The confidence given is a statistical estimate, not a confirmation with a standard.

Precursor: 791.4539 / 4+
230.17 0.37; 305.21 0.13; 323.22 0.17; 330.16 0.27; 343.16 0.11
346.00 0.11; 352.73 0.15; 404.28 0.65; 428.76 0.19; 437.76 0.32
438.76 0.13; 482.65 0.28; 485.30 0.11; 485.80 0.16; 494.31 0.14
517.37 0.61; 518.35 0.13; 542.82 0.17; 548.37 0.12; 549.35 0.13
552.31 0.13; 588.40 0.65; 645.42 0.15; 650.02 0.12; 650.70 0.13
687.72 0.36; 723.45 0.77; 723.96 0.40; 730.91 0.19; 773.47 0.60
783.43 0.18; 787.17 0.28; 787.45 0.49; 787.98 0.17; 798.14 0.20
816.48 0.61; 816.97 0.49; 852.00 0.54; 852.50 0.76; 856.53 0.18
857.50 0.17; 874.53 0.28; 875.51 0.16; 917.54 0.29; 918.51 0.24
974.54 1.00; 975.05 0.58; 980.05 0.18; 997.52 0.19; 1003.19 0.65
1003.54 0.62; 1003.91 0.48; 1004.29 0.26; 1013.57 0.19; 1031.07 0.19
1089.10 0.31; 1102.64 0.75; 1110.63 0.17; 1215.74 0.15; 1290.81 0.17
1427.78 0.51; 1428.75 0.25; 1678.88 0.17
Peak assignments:
int TLD 330.16
int DIN 343.16
y3^2+ 352.73
b1 404.28
y7^3+ 482.65
b2 517.37
y2 548.37
b3 588.40
b4 645.42
y12^3+ 650.02
y13^3+ 687.72
y7^2+ 723.45
b5 773.47
y8^2+ 787.98
y9^2+ 816.48
y10^2+ 852.00
y10^2+ 13C 852.50
b6-18 856.53
b6-17 857.50
b6 874.53
y11^2+ 917.54
y12^2+ 974.54
y13^2+ 1031.07
b8 1102.64
b9 1215.74
Likeliest peptide: (+304.21)-VLAGQTLDINMAGEPK(+304.21)PDRPK(+304.21) 99%
Mass error: -5.9 ppm
Explained intensity: 50%
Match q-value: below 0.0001
Measured neutral mass: 3161.786 Da
Residues whose order the peaks leave open: L7-D8, P15-D18, P20-K21

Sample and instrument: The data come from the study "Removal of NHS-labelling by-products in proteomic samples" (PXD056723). The study's record names Homo sapiens and Bos taurus. Recorded for this sample: strain: Expi293; material: cell line tryptic peptides; treatment: Tris quench. The proteins had been digested by trypsin. Spectra were acquired by HCD fragmentation; the instrument was Orbitrap Ascend.